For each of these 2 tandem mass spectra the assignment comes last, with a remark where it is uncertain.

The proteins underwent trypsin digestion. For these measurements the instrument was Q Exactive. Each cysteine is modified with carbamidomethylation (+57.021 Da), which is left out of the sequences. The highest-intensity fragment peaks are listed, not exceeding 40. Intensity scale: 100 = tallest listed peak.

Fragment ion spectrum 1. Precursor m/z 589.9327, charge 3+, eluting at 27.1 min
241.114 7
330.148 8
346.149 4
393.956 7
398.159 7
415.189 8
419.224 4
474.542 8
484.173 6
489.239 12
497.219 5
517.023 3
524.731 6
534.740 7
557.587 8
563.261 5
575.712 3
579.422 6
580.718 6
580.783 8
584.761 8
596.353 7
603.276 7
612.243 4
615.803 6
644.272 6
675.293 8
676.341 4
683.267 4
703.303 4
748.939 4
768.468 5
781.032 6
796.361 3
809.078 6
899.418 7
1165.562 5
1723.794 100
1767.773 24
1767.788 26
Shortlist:
#1 SFGRDMELEHFDER, 0.60
Neutral mass: 1766.776 Da
Peaks accounted for: b(9)-NH3 2+ 524.731, b(5) 563.261, y(9) 2+ 603.276, b(11) 2+ 675.293, y(5) 703.303, precursor 1767.773

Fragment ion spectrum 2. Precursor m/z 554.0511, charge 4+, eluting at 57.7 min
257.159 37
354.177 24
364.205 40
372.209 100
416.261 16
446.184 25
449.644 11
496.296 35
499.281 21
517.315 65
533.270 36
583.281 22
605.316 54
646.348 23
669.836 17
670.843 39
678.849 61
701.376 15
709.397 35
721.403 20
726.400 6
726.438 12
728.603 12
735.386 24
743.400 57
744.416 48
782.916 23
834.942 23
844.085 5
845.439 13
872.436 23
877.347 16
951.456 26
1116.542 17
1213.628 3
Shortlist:
#1 QKDLDAGRLPDFLPETAAVR via the M+1 peak, 0.90
Share of listed intensity explained: 53% | Neutral mass: 2212.175 Da (M+1 peak)
Peaks accounted for: b(2) 257.159, b(3)-H2O 354.177, y(7) 2+ 372.209, y(4) 416.261, b(9) 2+ 499.281, y(5) 517.315, b(5)-NH3 583.281, b(11) 2+ 605.316, y(6) 646.348, b(12)-H2O 2+ 669.836, b(12) 2+ 678.849, b(13)-H2O 2+ 726.400, b(13) 2+ 735.386, y(7) 743.400